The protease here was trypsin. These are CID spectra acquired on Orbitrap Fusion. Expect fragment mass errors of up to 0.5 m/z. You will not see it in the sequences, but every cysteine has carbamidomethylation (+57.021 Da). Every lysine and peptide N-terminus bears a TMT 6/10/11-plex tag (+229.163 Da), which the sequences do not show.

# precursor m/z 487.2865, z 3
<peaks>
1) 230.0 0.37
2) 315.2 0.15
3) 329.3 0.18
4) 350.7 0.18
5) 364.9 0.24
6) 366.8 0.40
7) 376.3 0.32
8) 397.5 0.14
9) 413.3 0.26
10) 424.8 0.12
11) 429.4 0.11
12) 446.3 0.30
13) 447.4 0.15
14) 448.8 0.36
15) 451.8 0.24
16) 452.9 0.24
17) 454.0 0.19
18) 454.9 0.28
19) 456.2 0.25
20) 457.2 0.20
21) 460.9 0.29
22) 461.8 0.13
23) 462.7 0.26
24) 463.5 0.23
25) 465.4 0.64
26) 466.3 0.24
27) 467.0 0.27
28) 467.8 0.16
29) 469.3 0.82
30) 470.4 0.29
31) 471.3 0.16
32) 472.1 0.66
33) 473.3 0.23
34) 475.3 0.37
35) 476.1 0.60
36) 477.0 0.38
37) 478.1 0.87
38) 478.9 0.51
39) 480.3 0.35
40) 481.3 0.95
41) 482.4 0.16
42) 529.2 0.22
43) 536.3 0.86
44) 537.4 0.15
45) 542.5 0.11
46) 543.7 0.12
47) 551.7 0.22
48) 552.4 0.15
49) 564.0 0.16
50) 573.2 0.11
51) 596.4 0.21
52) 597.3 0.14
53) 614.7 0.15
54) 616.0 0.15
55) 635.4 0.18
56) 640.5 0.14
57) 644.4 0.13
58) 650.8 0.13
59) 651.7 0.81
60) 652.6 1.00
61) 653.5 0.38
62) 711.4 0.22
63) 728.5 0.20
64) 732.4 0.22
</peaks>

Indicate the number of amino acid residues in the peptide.
The peptide has 9 residues.

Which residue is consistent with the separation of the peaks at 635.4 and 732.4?
Between the peaks lies a gap of 97.0, matching proline (P), for which the residue mass is 97.1.

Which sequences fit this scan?
RSPSAPVCK (prob. 0.99)

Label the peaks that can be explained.
b4^2 (329.3) | b5^2 (364.9) | y4^2 (366.8) | y1 (376.3) | b6^2 (413.3) | b7^2 (462.7) | p-H2O^3 (481.3) | y2 (536.3) | y2 13C (537.4) | y3 (635.4) | b5 (728.5) | y4 (732.4)

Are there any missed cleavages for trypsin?
n = 1; after R1.

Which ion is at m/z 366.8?
m/z 366.8 represents y4^2, namely the last 4 residues (PVCK), charge 2+.

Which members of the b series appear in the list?
b4, b5, b6 and b7.

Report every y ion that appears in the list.
y1, y2, y3 and y4.